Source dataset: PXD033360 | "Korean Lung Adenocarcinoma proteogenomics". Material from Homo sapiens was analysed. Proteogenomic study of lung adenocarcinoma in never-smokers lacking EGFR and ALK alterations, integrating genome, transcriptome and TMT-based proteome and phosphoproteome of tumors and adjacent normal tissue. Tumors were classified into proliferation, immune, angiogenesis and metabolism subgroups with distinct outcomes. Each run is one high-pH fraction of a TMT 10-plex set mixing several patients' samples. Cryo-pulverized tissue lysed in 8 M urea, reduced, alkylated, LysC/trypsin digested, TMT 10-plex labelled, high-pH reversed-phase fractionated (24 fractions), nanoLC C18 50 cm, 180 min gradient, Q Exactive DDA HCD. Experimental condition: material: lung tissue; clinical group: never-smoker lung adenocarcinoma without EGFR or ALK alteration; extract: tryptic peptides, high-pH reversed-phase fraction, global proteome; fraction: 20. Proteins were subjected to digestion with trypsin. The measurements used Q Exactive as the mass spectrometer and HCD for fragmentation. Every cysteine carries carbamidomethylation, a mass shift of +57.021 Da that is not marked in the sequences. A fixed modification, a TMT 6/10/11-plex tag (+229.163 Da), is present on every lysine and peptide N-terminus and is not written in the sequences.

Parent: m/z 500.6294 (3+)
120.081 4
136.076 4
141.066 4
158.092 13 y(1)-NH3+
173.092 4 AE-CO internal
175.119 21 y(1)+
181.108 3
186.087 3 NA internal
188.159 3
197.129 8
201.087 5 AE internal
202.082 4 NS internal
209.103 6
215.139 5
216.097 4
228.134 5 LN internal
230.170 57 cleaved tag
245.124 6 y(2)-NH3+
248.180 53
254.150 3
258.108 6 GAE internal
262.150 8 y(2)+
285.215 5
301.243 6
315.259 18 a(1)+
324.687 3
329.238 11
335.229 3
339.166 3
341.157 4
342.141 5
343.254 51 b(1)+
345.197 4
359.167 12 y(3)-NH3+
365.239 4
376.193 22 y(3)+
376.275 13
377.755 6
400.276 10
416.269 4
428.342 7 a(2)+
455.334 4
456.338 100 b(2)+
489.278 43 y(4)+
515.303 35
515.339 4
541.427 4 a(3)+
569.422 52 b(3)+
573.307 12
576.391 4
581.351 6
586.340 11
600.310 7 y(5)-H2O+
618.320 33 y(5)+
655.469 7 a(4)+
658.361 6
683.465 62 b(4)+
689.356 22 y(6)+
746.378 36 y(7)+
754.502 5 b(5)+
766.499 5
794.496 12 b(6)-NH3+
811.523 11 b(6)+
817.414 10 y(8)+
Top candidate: ILLNAGAEINSR
ID confidence: 99%
Mods: only the fixed ones; Molecular formula: C62[13C]4H115N18[15N]O20; Monoisotopic mass: 1498.8670 Da; Matched intensity: 71%; Bonds covered: 11 of 11; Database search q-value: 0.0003; Residues whose order the peaks leave open: none